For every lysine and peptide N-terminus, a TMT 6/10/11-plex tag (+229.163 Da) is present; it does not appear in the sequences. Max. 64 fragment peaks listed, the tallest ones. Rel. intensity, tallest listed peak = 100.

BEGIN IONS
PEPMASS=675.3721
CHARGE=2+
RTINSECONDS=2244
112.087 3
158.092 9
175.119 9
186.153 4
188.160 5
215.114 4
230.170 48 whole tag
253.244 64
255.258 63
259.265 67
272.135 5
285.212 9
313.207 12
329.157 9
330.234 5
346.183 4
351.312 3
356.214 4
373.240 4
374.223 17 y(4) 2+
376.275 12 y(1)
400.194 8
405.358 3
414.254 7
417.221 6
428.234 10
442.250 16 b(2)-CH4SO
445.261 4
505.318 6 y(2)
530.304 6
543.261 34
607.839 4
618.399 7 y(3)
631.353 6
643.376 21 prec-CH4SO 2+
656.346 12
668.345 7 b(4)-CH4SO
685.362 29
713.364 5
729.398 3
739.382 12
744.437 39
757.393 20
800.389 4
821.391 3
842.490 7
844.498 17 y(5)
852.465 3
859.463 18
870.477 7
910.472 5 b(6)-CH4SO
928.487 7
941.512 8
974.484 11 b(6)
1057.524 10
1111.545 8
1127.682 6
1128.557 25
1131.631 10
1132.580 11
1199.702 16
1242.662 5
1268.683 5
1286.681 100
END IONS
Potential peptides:
1. M(ox)EPELEK (0.90)
Formula: C53[13C]8H102N10[15N]2O19S; Theoretical neutral mass: 1348.7314 Da; Precursor mass error: -1.3 ppm; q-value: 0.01; Measured neutral mass: 1348.730 Da; Order not fixed by the main ion series: M1-E2
Another precursor seems to contribute: M(ox)DDLTIAGGGR (2+, m/z 675.85): 175.119 [y(1)], 346.183 [y(4)], 417.221 [y(5)], 530.304 [y(6)], 631.353 [y(7)], 744.437 [y(8)], 821.391 [b(5)], 859.463 [y(9)]

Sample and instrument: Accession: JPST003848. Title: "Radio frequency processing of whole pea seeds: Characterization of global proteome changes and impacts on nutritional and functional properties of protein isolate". The sample was taken from Lathyrus oleraceus subsp. oleraceus. Conditions of this sample: material: seed protein isolate. Proteolytic enzyme: trypsin. MS instrument: Q Exactive.